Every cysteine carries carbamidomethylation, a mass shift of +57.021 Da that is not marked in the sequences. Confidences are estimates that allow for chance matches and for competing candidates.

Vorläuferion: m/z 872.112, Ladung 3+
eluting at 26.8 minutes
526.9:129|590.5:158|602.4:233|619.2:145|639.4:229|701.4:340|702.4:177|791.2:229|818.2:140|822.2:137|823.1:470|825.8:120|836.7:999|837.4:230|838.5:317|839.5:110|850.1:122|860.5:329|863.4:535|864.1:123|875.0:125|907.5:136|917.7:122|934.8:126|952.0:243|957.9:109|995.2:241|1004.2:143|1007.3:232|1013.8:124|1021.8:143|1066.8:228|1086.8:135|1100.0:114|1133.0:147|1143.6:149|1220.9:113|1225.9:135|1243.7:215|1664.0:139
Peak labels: y5+ at 602.4 | y6+ at 701.4 | y7+ at 838.5 | y9+ at 1066.8 | y11++ at 619.2 | y20++ at 1086.8 | y23++ at 1243.7 | b5+ at 590.5 | b12++ at 639.4 | b16+ at 1664.0 | b18++ at 957.9 | b19++ at 1007.3 | b23++ at 1220.9 | y19-H2O++ at 1004.2 | y6+ 13C at 702.4 | y7+ 13C at 839.5
Best hit: KSQVFSTAADNQTAVDIHVLQGER
Probability: 0.90
Molecular formula: C111H180N34O39 | Backbone bonds with an ion: 11 of 23 | From protein: Chaperone protein DnaK (dnaK, A0AAC9QTZ0)

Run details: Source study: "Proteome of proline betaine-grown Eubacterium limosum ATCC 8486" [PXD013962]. Taxonomy: Eubacterium limosum. Conditions of this sample: strain: ATCC 8486; material: cells; medium: defined medium with 50 mM proline betaine; treatment: growth substrate proline betaine. The peptides come from proteins digested with trypsin. Acquired on Orbitrap Fusion. Low-resolution MS/MS; allow 0.5 m/z on fragment masses.